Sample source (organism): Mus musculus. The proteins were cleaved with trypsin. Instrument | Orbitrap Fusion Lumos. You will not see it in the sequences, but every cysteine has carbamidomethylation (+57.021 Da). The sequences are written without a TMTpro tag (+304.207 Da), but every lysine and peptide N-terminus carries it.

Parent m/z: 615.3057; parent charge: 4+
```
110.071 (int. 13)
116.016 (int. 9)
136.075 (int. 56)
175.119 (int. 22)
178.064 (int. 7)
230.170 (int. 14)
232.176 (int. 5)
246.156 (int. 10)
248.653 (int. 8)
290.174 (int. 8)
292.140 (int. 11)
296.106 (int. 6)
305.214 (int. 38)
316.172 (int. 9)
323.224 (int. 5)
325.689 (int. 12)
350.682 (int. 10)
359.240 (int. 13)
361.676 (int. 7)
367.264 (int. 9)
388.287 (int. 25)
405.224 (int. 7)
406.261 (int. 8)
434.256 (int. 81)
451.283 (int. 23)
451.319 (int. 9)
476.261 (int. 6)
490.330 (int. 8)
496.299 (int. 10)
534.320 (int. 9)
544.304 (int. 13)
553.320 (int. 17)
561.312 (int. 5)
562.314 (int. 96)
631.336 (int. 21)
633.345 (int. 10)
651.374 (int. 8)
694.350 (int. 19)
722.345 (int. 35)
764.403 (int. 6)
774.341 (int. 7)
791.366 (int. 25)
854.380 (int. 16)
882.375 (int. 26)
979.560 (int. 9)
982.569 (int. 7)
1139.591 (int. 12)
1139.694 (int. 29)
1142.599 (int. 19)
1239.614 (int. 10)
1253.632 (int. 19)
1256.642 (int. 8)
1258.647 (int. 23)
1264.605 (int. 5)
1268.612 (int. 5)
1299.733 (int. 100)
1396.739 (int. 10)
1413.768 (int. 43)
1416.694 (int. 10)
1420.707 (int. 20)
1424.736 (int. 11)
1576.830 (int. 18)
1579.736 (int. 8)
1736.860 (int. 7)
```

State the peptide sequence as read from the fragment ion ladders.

Precursor (4+) at m/z 615.3057: neutral mass 2457.194 Da.

y series (read from the C-terminus; start 19.018, water plus a proton):
y1 175.119: +156.101 = R
y2 246.156: +71.037 = A
y3 359.240: +113.084 = L/I
y4 496.299: +137.059 = H
y5 553.320: +57.021 = G
y 1139.694: +586.374 = a gap that this step does not resolve
y 1299.733: +160.039 = C(+57.02)
y 1413.768: +114.035 = N
y 1576.830: +163.062 = Y
y 1736.860: +160.030 = C(+57.02)
From the last y ion up to MH+: 721.34 = a gap that this step does not resolve

b series (read from the N-terminus; start 1.007, a proton):
b1 434.256: +433.249 = E with the terminal +304.21
b2 562.314: +128.058 = Q
b3 722.345: +160.031 = C(+57.02)
b4 882.375: +160.030 = C(+57.02)

That gives EQCCYNC{586.374}GHLAR; these steps do not settle the rest. L = Leu or Ile.

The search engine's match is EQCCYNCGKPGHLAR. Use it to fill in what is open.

586.374: GK(tmtpro)P, 586.376 by calculation
Calculated mass 2457.196 Da; observed 2457.194 Da.

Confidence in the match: firm
Peaks accounted for:
y1 175.119
y2 246.156
y3 359.240
y4 496.299
y4++ 248.653
y5 553.320
y6++ 325.689
y8 1139.694
y9 1299.733
y10 1413.768
y11 1576.830
y12 1736.860
b1 434.256
b2 562.314
b3 722.345
b4 882.375
y6-NH3 633.345
y10-NH3 1396.739
b2-H2O 544.304
a1 406.261
a2 534.320
a3 694.350
a4 854.380
internal PGH 292.140
internal PGHL 405.224
internal PGHLA 476.261
internal GK 490.330
internal NCGK 764.403
H immonium 110.071
Y immonium 136.075
whole tag 305.214